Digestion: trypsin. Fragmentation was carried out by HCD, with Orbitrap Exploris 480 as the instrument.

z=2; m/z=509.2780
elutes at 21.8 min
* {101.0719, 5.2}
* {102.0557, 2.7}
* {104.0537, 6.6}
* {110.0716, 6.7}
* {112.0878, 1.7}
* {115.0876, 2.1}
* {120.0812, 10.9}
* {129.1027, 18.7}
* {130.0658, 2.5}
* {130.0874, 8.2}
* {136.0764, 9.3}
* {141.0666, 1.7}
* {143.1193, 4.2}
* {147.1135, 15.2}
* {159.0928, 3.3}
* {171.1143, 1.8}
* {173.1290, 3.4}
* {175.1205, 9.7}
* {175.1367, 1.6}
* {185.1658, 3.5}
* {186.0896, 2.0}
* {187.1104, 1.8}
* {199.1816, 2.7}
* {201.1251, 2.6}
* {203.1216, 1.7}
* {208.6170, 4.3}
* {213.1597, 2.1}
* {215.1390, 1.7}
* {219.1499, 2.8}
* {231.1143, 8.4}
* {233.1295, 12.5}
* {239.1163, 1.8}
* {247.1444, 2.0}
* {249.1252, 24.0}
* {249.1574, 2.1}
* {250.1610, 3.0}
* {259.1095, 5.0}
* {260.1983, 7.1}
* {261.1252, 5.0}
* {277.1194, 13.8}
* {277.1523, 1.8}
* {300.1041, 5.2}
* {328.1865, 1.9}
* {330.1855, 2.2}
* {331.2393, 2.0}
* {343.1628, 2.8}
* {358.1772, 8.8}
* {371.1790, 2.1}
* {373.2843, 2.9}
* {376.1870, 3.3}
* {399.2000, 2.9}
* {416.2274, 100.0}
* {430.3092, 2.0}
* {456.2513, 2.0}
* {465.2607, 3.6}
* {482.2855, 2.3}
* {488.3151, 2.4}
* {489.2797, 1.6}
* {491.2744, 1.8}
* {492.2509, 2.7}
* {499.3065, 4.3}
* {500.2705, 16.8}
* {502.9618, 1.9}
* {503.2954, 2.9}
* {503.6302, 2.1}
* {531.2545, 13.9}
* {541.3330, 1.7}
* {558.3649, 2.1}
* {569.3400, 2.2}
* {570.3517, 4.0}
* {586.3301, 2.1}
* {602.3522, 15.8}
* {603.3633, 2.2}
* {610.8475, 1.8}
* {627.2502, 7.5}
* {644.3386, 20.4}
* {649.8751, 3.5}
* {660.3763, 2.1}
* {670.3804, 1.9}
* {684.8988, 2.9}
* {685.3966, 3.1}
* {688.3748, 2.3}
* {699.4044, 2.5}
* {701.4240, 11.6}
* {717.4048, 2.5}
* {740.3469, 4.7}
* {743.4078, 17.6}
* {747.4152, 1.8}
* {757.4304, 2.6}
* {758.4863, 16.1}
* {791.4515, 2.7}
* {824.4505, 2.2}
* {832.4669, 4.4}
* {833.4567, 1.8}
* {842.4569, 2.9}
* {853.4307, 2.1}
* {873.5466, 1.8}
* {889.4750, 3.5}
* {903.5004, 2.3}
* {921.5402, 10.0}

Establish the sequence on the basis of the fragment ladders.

The neutral mass is 1016.541 Da for the 2+ precursor at m/z 509.2780.

For the y series, read from the C-terminus and start from water plus a proton (19.018):
y1 147.1135: +128.0957 = K
y2 260.1983: +113.0848 = L/I
y3 373.2843: +113.0860 = L/I
y4 488.3151: +115.0308 = D
y5 602.3522: +114.0371 = N
y6 701.4240: +99.0718 = V
y7 832.4669: +131.0429 = M
y8 889.4750: +57.0081 = G
Remainder from the last y ion to MH+: 128.07 = Q

Sequence matched: QGMVNDILK (theoretical mass 1016.532 Da). The mass differences alone cannot distinguish L from I.

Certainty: secure
Assignments:
* 147.11 = y1 +K
* 260.20 = y2 +L
* 373.28 = y3 +I
* 488.32 = y4 +D
* 602.35 = y5 +N
* 701.42 = y6 +V
* 832.47 = y7 +M
* 889.48 = y8 +G
* 186.09 = b2 +QG
* 129.10 = y1-18
* 130.09 = y1-17
* 300.10 = b3-17
* 627.25 = b6-18
* 740.35 = b7-18
* 853.43 = b8-18
* 101.07 = a1
* 500.27 = precursor-18^2+
* 343.16 = internal NDI
* 456.25 = internal NDIL
* 104.05 = M immonium
Probable co-eluting peptide: EFVLDPGSR, 2+, precursor 510.26. Ions: y1 175.12, b2 277.12, b3 376.19, y4 416.23, y5 531.25, y6 644.34, y7 743.41